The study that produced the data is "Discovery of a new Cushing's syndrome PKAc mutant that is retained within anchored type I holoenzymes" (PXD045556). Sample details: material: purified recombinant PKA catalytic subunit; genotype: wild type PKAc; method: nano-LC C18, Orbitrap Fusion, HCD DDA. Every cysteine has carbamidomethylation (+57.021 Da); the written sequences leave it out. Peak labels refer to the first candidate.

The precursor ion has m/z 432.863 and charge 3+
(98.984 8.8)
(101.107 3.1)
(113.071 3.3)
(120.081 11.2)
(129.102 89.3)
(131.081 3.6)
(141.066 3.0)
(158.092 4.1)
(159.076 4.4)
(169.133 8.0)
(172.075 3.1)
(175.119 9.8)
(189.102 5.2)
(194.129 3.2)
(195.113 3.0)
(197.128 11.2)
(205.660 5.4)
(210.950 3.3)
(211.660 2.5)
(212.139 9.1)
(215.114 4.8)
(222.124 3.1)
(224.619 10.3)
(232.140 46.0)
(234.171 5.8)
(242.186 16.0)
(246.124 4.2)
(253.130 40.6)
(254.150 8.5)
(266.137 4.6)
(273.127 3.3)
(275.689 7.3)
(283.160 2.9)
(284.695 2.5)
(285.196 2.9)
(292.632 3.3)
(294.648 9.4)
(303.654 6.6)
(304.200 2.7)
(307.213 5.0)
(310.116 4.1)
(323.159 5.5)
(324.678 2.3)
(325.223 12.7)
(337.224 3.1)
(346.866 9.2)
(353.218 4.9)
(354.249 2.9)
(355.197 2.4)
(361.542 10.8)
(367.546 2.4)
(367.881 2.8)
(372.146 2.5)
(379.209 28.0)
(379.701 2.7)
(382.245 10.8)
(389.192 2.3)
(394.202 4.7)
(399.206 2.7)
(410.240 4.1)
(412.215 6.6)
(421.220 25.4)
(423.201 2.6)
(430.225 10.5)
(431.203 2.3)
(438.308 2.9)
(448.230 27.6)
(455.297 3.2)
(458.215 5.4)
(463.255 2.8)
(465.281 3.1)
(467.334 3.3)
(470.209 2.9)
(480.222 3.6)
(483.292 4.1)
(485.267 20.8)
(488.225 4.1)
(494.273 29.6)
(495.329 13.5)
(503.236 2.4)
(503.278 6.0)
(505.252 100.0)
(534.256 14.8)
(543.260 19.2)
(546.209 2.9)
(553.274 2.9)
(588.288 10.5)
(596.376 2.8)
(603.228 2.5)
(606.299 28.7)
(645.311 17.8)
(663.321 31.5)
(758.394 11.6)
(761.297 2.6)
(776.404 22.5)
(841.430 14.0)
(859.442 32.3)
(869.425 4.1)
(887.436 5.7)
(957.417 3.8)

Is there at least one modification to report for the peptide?
Yes. To be listed: phosphorylation on T3 and phosphorylation on S8.

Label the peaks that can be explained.
175.119 y1; 232.140 y2; 379.209 y3; 546.209 y4; 603.228 y5; 761.297 y7; 242.186 b2; 423.201 b3; 158.092 y1-NH3; 215.114 y2-NH3; 448.230 y4-H3PO4; 224.619 y4-H3PO4 2+; 505.252 y5-H3PO4; 253.130 y5-H3PO4 2+; 606.299 y6-H3PO4; 303.654 y6-H3PO4 2+; 663.321 y7-H3PO4; 372.146 y7-H2O 2+; 776.404 y8-H3PO4; 957.417 y9-H3PO4; 543.260 y10-H3PO4 2+; 325.223 b3-H3PO4; 438.308 b4-H3PO4; 495.329 b5-H3PO4; 596.376 b6-H3PO4; 131.081 internal-GT-CO; 141.066 internal-GT-H2O; 159.076 internal-GT; 310.116 internal-KT[Phospho]; 480.222 internal-KT[Phospho]LG; 101.107 immonium K; 120.081 immonium F

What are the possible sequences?
IKT[Phospho]LGTGS[Phospho]FGR
Match confidence: 99%

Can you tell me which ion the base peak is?
That's y5-H3PO4 at m/z 505.252, in other words the last 5 residues (GSFGR), charge 1+ after loss of phosphoric acid.

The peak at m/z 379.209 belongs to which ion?
The ion y3 gives the peak at m/z 379.209; it corresponds to the last 3 residues (FGR), charge 1+.